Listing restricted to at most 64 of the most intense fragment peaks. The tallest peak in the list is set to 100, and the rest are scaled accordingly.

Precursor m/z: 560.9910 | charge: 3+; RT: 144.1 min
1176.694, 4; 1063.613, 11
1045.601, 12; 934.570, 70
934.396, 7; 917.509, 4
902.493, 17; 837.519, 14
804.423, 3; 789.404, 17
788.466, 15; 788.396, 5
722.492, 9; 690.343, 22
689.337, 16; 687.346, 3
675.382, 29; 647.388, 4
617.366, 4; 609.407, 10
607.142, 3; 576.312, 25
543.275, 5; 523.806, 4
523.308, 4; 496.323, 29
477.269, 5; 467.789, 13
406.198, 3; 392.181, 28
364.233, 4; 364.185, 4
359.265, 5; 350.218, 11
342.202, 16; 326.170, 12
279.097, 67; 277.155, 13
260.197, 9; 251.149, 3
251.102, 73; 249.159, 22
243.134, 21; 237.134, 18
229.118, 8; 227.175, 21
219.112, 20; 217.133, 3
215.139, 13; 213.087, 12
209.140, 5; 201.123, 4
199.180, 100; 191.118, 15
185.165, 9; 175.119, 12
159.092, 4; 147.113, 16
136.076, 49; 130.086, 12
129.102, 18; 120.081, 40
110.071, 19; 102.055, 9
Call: LLDYLEPDLIHVLK (very strong)
Calculated mass: 1679.9498 Da
Bond coverage: 12 of 13
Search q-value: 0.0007
Precursor neutral mass: 1679.951 Da
Ions assigned: 147.113 [y1+] | 260.197 [y2+] | 359.265 [y3+] | 496.323 [y4+] | 609.407 [y5+] | 722.492 [y6+] | 837.519 [y7+] | 934.570 [y8+] | 467.789 [y8++] | 1063.613 [y9+] | 1176.694 [y10+] | 227.175 [b2+] | 342.202 [b3+] | 129.102 [y1-H2O+] | 130.086 [y1-NH3+] | 1045.601 [y9-H2O+] | 523.308 [y9-H2O++] | 199.180 [a2+] | 201.123 [LD-CO internal] | 209.140 [HV-CO internal] | 213.087 [PD internal] | 215.139 [LE-CO internal] | 229.118 [LD internal] | 237.134 [HV internal] | 243.134 [LE internal] | 249.159 [YL-CO internal] | 251.102 [DY-CO internal] | 251.149 [IH internal] | 277.155 [YL internal] | 279.097 [DY internal] | 326.170 [PDL internal] | 350.218 [IHV internal] | 364.233 [LIH internal] | 392.181 [LDY internal] | 406.198 [YLE internal] | 576.312 [PDLIH internal] | 675.382 [PDLIHV internal] | 102.055 [imm. E] | 110.071 [imm. H] | 136.076 [imm. Y] | 523.806 [y9-H2O++ iso1]

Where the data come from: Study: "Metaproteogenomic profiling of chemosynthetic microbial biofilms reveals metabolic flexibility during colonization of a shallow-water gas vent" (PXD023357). The sample: organism: microbial mat metagenome (Epsilon- and Gammaproteobacteria); material: filamentous microbial biofilm; setting: shallow-water marine gas vent, about 3 m depth; extract: total protein, Laemmli buffer and urea, in-gel trypsin digest; method: label-free nanoLC-MS/MS, C18, Q Exactive HF, data-dependent acquisition. Peptides were generated by digestion with trypsin.